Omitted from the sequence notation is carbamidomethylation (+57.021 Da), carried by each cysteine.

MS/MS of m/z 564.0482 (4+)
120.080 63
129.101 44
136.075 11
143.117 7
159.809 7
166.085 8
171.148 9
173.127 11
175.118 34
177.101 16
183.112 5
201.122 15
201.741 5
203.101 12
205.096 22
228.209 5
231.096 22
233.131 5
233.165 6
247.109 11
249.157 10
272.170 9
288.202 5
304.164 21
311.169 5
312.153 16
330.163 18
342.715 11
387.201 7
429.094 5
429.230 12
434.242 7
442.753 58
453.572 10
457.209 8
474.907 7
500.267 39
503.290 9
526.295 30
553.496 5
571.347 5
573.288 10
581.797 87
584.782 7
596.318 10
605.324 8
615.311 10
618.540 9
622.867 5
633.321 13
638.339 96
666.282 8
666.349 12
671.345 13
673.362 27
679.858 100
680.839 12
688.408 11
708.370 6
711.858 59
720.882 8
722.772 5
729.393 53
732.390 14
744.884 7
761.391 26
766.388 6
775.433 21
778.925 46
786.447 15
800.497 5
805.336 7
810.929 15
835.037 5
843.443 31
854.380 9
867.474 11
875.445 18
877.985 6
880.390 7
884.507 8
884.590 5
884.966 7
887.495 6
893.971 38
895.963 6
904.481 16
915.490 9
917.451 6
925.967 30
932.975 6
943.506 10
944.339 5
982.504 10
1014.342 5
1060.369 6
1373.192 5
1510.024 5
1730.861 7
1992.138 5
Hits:
1. FGVVTEVVM(+15.99)IYDAEKQRPR (prob. 99%)
Calculated mass: 2252.1623 Da | Precursor error: +0.6 ppm | Explained intensity: 68% | Source protein: DAZ-associated protein 1 (DAZAP1, Q96EP5) | Location: 136-154 | Protein's organism: Homo sapiens | Observed mass: 2252.164 Da | Order not shown by the fragments: F1-G2, A13-E14, K15-R17
Identified fragments:
y1 +R	175.118
y2 +P	272.170
y5++ +KQR	342.715
y7 +AE	884.507
y7++	442.753
y8++ +D	500.267
y9++ +Y	581.797
y10++ +I	638.339
y11++ +M(+15.99)	711.858
y11+++	474.907
y12++ +V	761.391
y13++ +V	810.929
y14++ +E	875.445
y15++ +T	925.967
b2 +FG	205.096
b3 +V	304.164
b6 +VTE	633.321
b7 +V	732.390
y7-NH3	867.474
y7-NH3++	434.242
y8-NH3	982.504
y9-NH3++	573.288
y11-CH4SO++	679.858
y12-CH4SO++	729.393
y13-CH4SO++	778.925
y14-CH4SO++	843.443
y15-CH4SO++	893.971
y15-NH3++	917.451
b6-H2O	615.311
a2	177.101
a6	605.324
internal-VT-CO	173.127
internal-VT-H2O	183.112
internal-VT	201.122
internal-TE-CO	203.101
internal-TE	231.096
internal-VM(+15.99)	247.109
internal-VTE-H2O	312.153
internal-VTE	330.163
internal-VVTE	429.230
Imm-F	120.080
Imm-Y	136.075

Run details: Organism of origin: Homo sapiens. Sample details: clinical group: histologically normal; time: fetal; material: heart; extract: basic reversed-phase peptide fractionation; method: basic reversed-phase fractionation, LTQ Orbitrap Elite; fraction: 18. The proteins had been digested by trypsin. Fragmented using HCD.